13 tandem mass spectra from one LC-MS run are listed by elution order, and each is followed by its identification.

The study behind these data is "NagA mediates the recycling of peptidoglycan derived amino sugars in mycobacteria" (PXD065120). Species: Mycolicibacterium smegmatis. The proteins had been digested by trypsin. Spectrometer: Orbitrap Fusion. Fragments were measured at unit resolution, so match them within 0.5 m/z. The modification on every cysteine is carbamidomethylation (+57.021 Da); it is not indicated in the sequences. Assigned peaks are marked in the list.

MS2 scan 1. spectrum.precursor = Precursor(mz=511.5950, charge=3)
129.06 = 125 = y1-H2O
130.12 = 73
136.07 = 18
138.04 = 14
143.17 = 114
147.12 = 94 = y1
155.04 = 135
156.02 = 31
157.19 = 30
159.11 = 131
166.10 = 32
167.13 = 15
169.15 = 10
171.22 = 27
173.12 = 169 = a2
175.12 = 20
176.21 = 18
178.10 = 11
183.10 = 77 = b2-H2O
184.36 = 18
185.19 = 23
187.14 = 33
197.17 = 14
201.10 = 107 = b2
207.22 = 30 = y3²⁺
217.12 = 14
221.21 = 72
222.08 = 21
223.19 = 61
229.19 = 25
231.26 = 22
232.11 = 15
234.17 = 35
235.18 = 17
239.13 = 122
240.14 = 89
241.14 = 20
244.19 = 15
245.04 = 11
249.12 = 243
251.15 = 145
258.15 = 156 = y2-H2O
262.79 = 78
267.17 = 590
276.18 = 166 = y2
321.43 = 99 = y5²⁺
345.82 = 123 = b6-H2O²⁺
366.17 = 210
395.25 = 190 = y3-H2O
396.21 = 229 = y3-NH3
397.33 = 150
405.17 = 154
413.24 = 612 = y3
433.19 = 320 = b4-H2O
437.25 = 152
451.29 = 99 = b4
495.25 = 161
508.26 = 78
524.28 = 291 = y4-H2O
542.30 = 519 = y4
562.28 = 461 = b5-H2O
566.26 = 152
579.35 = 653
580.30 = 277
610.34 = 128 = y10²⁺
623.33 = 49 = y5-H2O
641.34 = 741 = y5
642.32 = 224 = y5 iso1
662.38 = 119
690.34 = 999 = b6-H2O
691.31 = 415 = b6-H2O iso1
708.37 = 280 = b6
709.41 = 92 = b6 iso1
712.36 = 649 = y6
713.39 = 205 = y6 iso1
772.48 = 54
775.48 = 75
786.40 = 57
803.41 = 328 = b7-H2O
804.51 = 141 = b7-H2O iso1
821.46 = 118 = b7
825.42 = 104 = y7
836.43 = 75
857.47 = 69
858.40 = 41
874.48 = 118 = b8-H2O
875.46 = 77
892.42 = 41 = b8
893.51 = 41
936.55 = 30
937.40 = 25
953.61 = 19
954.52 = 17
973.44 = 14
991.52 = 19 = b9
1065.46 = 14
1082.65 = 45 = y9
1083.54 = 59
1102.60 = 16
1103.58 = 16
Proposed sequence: EALHEQLAVEHEK, 99%

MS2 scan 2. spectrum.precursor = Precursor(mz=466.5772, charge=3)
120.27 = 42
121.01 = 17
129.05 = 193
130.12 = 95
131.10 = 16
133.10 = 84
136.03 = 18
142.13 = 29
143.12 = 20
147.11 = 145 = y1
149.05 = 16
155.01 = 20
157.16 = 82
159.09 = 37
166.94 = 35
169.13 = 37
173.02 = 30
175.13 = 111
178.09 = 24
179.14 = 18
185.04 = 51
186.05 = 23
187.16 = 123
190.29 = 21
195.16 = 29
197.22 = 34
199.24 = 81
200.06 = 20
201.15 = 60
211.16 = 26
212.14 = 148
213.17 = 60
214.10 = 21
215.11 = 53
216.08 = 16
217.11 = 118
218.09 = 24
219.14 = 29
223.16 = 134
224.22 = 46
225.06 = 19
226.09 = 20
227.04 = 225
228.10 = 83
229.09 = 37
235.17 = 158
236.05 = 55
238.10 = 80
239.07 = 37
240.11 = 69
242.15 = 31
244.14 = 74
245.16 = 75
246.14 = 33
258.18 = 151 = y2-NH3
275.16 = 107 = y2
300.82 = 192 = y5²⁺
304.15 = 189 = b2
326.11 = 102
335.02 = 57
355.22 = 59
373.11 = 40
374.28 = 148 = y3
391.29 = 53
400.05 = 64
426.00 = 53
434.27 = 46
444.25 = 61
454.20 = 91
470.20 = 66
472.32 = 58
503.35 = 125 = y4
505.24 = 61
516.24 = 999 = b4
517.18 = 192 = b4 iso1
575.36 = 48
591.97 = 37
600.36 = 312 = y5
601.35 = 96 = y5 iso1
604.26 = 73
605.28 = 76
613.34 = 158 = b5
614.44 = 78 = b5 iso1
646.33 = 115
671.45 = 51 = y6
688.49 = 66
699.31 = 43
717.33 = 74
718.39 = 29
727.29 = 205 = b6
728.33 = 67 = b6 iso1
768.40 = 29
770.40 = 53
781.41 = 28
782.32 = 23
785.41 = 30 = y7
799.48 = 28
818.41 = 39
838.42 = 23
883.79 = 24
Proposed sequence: RFPDPNAPEVQK, 99%

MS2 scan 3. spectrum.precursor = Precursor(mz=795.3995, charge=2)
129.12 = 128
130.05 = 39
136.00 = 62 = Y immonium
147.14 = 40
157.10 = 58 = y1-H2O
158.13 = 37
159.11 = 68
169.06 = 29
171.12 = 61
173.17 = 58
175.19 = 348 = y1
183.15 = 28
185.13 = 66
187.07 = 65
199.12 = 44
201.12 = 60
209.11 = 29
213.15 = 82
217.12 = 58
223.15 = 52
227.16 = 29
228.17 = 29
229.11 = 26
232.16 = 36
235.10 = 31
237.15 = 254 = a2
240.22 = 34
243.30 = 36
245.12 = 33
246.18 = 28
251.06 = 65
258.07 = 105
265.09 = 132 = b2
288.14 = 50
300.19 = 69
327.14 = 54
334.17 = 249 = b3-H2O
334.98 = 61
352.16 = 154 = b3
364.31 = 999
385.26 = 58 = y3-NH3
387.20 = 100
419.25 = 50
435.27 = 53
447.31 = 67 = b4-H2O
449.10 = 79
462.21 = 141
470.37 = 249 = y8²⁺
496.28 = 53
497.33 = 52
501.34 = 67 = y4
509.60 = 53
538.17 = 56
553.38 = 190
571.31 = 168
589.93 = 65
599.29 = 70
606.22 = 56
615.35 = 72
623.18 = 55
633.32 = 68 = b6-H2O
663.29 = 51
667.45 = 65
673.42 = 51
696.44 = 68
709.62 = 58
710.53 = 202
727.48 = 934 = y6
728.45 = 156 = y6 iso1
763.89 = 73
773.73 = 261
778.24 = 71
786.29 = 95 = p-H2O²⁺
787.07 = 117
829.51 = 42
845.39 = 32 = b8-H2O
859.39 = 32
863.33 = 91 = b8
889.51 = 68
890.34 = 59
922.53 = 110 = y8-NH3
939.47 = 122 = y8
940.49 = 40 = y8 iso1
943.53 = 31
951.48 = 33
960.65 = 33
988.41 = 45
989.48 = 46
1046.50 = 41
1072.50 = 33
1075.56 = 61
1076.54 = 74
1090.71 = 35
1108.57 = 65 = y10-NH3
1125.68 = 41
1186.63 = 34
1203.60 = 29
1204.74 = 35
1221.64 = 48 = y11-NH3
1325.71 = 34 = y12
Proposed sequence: TYSIGEPDPEVARR, 98%

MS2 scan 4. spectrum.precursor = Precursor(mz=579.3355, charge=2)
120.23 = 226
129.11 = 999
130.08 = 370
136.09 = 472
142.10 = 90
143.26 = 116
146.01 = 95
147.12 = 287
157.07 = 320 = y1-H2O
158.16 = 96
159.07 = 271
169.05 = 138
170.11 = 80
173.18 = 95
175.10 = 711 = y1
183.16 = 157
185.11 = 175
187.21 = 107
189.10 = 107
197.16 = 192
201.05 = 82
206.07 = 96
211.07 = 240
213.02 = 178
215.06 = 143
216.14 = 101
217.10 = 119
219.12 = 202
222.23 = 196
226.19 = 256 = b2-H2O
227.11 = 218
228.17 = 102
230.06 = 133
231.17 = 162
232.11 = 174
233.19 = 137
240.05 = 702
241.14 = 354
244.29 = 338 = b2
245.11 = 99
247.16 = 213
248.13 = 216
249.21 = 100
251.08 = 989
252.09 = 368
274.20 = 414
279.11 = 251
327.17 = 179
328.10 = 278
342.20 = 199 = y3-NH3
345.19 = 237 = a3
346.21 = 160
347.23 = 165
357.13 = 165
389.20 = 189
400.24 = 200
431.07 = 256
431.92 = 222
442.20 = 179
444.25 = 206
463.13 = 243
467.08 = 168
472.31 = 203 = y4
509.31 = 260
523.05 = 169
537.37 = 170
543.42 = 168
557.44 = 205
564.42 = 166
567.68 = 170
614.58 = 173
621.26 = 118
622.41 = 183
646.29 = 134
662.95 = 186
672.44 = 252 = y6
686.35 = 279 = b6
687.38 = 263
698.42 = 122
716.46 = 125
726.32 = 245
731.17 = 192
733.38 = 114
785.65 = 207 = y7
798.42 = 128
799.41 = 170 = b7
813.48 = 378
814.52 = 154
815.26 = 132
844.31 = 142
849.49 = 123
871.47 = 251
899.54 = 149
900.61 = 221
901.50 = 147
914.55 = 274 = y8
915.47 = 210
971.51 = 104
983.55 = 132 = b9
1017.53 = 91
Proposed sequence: SREIAELAIR, 99%

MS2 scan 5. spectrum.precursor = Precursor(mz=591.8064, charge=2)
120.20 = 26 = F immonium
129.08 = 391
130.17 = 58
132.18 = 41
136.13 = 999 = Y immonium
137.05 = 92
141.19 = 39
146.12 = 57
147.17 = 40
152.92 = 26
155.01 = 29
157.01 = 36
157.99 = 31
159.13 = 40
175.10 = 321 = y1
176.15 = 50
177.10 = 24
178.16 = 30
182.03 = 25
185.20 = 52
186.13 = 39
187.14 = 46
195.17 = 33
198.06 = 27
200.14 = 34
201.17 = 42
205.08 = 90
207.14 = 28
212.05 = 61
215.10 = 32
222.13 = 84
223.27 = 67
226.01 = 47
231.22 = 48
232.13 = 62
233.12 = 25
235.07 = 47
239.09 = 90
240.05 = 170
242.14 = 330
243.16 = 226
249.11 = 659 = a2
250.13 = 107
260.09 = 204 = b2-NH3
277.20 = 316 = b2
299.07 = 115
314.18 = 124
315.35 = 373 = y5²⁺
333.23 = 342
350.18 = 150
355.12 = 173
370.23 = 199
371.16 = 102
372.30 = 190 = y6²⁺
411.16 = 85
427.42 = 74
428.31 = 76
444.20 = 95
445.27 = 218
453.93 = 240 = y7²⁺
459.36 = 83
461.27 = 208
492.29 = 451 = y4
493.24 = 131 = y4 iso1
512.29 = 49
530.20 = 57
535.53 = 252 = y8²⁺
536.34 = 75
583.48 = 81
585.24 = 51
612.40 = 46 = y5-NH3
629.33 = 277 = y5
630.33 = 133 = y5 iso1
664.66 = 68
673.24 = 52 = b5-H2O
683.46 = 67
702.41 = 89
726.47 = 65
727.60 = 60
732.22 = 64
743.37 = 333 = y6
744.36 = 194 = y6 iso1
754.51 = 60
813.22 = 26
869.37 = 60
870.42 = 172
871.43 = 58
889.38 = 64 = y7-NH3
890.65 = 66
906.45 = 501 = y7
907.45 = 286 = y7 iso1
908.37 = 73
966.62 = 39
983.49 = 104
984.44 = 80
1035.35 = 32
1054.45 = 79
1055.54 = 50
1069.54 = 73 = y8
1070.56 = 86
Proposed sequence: LYYNHGFLR, 99%

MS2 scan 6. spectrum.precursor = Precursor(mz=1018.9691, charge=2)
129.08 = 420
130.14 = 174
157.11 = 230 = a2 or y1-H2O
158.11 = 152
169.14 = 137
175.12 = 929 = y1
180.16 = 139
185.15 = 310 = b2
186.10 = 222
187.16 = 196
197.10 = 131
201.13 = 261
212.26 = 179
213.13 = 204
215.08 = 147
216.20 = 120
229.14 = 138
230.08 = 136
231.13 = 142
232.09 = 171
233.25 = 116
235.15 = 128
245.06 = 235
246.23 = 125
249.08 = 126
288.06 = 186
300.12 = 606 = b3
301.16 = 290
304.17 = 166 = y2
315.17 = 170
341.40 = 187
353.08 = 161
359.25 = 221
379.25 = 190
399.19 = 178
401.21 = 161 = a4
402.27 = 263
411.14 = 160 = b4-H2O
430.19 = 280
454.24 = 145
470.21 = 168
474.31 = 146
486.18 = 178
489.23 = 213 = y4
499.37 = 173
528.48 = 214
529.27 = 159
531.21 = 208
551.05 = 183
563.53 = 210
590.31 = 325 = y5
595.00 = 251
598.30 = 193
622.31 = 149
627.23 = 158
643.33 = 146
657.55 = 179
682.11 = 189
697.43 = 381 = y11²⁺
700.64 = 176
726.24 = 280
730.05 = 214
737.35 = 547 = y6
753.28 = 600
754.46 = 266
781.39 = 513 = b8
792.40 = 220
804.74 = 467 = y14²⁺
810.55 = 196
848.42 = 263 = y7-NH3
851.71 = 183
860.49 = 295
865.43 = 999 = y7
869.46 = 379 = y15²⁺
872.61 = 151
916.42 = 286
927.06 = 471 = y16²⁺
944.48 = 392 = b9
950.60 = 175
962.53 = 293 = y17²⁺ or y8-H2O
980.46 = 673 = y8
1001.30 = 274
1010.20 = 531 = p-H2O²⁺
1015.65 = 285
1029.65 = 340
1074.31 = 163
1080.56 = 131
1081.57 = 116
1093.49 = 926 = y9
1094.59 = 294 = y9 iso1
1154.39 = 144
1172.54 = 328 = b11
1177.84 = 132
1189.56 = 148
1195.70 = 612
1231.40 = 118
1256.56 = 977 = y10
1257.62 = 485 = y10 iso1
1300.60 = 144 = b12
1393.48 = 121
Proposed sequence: LADETGGHYLDQFTNAER, 99%

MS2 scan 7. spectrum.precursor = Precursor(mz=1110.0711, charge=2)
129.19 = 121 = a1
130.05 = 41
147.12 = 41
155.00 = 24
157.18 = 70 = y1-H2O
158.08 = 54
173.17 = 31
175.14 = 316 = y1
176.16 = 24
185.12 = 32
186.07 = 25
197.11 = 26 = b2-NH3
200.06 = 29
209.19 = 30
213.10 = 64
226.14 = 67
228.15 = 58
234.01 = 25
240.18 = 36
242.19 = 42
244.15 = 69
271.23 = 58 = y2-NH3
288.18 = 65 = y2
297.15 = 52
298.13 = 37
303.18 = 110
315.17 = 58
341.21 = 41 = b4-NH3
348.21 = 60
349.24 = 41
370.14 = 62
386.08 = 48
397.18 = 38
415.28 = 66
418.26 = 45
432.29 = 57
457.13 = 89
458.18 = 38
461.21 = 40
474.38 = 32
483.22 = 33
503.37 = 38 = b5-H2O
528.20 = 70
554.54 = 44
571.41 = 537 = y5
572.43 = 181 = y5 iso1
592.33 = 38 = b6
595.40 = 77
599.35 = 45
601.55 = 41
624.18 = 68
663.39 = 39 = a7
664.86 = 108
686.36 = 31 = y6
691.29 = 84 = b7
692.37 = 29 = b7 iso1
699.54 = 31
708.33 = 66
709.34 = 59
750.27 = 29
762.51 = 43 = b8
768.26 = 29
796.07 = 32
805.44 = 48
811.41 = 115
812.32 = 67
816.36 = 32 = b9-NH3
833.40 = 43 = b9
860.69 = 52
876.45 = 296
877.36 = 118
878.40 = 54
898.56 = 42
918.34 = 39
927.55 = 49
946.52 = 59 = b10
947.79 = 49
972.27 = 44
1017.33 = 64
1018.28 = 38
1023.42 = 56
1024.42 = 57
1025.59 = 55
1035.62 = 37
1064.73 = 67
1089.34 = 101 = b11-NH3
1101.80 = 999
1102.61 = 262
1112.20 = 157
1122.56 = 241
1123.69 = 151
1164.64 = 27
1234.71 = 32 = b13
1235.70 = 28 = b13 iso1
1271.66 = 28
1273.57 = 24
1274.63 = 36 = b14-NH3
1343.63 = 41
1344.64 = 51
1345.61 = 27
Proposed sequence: RGSGYAVAALCGAGGQGDALVLR, 99%

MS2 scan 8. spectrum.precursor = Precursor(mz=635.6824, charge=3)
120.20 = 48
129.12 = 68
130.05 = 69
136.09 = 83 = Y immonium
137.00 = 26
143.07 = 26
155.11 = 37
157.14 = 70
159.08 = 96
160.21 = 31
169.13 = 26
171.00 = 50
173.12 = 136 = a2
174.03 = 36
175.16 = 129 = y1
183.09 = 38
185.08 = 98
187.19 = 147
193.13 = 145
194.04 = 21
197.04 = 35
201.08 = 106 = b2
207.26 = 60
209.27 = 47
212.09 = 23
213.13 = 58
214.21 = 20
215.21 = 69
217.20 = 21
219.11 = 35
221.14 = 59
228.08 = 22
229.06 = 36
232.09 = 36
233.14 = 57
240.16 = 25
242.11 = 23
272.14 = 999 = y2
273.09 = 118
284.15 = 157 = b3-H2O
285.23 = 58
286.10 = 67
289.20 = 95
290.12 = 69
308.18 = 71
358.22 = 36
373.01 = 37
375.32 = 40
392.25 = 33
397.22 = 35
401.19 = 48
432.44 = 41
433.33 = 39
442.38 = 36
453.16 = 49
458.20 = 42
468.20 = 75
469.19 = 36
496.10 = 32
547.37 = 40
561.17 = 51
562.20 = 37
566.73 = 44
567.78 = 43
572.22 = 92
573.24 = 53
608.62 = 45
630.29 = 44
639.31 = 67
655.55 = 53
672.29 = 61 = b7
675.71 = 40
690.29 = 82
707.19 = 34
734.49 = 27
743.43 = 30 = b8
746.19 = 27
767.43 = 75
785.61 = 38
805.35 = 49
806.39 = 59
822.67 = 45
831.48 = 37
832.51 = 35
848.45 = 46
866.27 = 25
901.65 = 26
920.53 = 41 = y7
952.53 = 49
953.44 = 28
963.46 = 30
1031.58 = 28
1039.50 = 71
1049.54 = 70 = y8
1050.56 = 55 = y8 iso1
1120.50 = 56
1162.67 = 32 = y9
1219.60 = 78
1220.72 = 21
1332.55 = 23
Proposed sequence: ISTIVASAIEYEIKDPR, 99%

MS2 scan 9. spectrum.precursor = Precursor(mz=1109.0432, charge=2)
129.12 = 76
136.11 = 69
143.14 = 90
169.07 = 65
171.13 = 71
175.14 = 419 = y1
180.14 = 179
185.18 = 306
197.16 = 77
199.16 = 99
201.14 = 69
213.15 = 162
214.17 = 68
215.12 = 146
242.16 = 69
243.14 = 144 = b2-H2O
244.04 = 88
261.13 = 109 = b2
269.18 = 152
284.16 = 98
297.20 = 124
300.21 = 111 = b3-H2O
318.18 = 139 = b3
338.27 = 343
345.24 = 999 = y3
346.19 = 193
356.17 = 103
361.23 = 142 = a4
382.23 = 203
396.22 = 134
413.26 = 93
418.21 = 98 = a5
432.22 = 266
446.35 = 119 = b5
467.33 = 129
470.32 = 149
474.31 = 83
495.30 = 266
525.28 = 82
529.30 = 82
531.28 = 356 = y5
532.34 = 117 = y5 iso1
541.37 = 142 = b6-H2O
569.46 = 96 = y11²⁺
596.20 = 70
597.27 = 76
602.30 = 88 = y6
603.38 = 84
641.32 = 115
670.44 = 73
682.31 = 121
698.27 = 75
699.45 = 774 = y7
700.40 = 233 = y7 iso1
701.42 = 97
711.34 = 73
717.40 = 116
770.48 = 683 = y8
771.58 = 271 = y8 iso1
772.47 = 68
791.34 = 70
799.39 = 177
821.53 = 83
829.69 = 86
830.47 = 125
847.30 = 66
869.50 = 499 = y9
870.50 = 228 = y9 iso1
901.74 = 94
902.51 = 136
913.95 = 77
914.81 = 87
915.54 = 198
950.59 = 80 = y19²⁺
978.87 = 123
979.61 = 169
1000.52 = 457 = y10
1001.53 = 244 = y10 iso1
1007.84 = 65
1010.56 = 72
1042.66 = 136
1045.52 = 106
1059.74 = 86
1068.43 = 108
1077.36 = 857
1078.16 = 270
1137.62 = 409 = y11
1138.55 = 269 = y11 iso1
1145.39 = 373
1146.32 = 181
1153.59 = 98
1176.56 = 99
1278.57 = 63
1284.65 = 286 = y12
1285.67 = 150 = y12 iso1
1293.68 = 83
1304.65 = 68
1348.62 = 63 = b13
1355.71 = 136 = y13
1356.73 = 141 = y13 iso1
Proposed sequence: LM(+15.99)GAGITSDAFHMVAPAADGLR, 99%

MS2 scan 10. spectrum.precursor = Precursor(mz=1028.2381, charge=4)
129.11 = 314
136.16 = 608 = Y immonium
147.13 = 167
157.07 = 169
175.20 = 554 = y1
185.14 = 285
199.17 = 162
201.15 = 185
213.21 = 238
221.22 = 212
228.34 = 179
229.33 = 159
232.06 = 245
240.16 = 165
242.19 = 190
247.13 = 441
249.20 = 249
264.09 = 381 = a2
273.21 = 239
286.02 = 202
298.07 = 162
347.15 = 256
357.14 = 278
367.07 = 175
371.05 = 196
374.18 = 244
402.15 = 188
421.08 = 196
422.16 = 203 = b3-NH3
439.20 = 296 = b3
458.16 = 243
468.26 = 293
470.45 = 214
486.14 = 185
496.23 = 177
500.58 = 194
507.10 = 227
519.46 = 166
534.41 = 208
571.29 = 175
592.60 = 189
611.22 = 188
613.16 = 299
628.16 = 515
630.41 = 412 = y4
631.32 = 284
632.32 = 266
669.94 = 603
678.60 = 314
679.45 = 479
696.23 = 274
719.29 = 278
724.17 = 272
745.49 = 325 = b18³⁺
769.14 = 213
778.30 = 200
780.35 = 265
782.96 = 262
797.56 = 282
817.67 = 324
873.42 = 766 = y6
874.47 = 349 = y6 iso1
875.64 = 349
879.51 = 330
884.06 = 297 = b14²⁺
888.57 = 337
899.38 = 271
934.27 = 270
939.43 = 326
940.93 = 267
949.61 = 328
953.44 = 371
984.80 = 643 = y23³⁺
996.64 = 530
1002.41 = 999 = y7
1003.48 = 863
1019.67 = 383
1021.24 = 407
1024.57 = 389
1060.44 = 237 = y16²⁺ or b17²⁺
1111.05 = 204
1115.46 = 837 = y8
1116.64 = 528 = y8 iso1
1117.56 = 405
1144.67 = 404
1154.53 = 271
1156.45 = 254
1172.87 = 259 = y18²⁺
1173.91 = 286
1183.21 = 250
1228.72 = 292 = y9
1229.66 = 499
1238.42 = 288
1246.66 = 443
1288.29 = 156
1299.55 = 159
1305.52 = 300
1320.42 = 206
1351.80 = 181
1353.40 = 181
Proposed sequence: QYFLQHVNQNTVFFHSQDEKLDYLIENEYYER, 90%

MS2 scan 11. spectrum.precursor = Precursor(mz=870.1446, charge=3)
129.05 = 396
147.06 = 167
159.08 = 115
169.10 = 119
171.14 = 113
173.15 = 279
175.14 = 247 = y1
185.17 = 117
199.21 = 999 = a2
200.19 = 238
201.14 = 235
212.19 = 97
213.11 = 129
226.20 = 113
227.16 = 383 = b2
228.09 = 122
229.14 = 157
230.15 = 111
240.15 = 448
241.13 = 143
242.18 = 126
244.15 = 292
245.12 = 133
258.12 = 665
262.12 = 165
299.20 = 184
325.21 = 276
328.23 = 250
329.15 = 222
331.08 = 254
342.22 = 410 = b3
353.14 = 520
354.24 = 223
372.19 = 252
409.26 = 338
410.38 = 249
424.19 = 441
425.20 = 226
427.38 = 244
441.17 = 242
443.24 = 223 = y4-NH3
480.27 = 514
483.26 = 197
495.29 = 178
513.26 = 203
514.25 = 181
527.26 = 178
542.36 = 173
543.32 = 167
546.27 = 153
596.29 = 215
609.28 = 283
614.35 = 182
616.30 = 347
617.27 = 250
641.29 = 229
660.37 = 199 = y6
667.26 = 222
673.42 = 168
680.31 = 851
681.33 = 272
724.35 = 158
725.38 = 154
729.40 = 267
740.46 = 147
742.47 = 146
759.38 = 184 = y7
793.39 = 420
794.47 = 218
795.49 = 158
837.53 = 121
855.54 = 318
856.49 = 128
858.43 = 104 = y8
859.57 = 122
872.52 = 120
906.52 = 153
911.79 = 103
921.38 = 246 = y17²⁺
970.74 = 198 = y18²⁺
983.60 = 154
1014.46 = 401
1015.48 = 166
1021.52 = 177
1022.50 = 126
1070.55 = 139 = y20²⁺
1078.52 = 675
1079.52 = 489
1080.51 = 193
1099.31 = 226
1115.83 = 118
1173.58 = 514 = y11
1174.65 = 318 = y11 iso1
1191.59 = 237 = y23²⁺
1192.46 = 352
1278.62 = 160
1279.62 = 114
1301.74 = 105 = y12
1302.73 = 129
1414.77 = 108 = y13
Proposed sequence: LLDAGAQVVVIDLKGEEVVAELGDR, 99%

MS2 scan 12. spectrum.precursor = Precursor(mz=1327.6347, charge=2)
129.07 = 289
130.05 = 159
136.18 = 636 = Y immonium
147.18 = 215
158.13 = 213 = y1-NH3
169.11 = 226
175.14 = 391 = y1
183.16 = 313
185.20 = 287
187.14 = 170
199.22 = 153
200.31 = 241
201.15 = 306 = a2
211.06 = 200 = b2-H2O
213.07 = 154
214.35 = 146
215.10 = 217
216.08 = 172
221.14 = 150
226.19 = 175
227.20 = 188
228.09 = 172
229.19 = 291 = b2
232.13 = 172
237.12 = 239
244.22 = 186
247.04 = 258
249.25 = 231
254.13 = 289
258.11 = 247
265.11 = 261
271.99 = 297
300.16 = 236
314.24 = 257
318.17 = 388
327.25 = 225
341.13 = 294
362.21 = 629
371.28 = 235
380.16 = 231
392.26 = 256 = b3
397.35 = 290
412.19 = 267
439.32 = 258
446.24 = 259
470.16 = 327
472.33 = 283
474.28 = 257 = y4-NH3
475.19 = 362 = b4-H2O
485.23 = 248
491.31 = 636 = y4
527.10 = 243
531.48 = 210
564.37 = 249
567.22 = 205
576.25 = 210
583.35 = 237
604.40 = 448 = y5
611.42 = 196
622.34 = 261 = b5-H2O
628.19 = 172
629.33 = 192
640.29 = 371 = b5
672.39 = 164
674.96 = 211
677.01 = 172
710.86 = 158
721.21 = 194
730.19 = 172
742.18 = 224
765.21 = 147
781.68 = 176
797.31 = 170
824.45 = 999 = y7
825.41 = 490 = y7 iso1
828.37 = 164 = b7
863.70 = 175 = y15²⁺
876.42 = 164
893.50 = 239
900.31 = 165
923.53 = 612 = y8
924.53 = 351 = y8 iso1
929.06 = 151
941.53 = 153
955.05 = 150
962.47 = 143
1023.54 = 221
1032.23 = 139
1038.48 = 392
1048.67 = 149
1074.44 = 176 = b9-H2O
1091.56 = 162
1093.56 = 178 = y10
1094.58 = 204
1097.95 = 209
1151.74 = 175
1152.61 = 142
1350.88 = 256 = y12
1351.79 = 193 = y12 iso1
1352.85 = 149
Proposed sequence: LDYTFSTTYPDQEAVVGYLSQTR, 99%

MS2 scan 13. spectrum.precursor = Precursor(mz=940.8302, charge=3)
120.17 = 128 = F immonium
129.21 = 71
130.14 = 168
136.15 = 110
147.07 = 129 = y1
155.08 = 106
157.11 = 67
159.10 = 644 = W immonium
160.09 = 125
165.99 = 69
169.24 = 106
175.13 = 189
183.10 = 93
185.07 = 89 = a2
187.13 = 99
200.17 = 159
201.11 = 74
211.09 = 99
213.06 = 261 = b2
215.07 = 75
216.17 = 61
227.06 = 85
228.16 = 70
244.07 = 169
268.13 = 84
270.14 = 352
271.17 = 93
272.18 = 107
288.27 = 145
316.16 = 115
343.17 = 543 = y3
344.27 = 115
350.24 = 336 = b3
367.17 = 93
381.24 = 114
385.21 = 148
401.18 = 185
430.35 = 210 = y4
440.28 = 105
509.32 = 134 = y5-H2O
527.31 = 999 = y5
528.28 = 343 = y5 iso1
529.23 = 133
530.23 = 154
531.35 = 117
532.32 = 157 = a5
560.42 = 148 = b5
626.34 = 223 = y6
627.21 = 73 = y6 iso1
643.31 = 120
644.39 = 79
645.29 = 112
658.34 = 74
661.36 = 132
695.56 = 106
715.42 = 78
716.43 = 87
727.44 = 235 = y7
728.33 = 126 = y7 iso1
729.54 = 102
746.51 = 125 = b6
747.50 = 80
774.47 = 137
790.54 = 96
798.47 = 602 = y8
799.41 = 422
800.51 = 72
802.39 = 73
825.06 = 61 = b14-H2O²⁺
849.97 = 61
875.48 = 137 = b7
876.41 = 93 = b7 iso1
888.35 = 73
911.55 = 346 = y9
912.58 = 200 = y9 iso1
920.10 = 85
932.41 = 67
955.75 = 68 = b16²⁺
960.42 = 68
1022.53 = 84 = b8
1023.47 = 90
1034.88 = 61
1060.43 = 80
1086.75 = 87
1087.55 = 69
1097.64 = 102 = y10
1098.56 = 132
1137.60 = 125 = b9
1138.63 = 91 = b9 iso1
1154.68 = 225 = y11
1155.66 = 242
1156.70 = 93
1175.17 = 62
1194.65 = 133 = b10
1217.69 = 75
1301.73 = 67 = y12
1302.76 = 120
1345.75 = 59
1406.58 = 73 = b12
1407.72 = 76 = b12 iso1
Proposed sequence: VLHPIWEFDGPDLFGWIATVPSPVK, 99%